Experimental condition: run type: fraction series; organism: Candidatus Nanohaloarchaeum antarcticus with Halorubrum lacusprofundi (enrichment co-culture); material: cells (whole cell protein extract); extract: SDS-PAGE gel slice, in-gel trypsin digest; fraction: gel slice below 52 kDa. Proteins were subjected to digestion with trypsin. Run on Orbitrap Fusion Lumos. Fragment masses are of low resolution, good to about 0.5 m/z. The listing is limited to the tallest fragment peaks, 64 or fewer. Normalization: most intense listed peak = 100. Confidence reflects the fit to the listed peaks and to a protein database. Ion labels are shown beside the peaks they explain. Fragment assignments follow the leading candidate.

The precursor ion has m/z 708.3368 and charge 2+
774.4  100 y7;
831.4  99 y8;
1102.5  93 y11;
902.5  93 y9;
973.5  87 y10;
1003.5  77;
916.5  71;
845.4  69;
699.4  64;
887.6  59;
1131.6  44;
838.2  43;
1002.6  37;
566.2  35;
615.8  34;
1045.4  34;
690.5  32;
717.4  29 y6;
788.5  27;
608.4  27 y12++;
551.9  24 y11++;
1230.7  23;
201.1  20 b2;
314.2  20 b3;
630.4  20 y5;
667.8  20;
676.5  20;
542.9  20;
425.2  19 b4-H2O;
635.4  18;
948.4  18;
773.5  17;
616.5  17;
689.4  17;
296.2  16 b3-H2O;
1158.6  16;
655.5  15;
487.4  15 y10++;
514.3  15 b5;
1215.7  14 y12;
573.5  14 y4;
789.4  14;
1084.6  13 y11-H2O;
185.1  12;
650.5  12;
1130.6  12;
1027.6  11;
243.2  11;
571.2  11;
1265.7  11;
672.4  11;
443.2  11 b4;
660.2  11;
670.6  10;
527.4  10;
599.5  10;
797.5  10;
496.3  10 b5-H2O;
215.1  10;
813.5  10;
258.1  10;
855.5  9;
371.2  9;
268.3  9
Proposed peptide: EAIEAAGGSGGFH(+57.02)R (0.70)